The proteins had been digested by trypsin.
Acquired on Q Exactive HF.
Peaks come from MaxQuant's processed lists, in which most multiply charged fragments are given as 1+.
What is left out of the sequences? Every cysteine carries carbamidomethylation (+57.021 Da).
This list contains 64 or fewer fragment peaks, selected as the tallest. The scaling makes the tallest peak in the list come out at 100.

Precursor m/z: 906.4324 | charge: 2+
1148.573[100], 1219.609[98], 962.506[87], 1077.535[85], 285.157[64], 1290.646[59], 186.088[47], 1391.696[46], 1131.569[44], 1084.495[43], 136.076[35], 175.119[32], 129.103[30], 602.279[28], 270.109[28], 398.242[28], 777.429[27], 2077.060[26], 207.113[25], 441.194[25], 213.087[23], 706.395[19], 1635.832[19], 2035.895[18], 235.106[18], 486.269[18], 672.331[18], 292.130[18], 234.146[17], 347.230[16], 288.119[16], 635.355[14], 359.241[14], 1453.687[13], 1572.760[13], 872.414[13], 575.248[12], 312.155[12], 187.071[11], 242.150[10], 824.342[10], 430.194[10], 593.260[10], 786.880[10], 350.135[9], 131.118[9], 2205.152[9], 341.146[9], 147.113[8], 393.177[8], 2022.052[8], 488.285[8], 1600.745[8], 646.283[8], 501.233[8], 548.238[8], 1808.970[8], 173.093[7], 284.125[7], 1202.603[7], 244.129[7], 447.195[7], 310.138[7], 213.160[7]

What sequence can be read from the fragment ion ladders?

The precursor appears at m/z 906.4324 with charge 2+; its neutral mass is 1810.850 Da.

The y ladder begins at 19.018 (water plus a proton) and is read from the C-terminus:
y1 175.119: +156.101 = R
y3 359.241: +184.122 = a gap that may be A + L/I (this step gives no order)
y4 488.285: +129.044 = E
y5 635.355: +147.070 = F
y6 706.395: +71.040 = A
y7 777.429: +71.034 = A
y9 962.506: +185.077 = a gap that may be A + N, or G + Q (this step gives no order)
y10 1077.535: +115.029 = D
y11 1148.573: +71.038 = A
y12 1219.609: +71.036 = A
y13 1290.646: +71.037 = A
y14 1391.696: +101.050 = T
Gap from the last y ion to MH+: 420.16 = residues left unassigned

b series, read from the N-terminus, beginning at a proton (1.007):
b2 235.106: +234.099 = a gap that may be A + Y, or F + S, or H + P (this step gives no order)
b3 292.130: +57.024 = G
b 593.260: +301.130 = residues left unassigned

Joining the ladders at b 292.130 and y 1391.696: 129.04 = E

So far the sequence reads <gap 234.099>GETAAAD<gap 185.077>AAFE<gap 184.122>R, with masses in place of the unread parts.

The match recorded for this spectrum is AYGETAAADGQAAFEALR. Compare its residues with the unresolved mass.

234.099: AY, 234.100 by calculation
185.077: GQ, 185.080 by calculation
184.122: AL, 184.121 by calculation
Whole peptide: calculated 1810.849 Da, measured 1810.850.

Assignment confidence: firm, 99%
Fragment matches: 1148.573 y11, 1219.609 y12, 962.506 y9, 1077.535 y10, 1290.646 y13, 186.088 internal GQ, 1391.696 y14, 136.076 immonium Y, 175.119 y1, 270.109 internal GET-H2O, 777.429 y7, 207.113 a2, 706.395 y6, 235.106 b2, 292.130 b3, 288.119 internal GET, 635.355 y5, 359.241 y3, 575.248 b6-H2O, 187.071 internal GE, 593.260 b6, 350.135 internal YGE, 488.285 y4, 646.283 b7-H2O, 173.093 internal TA, 244.129 internal TAA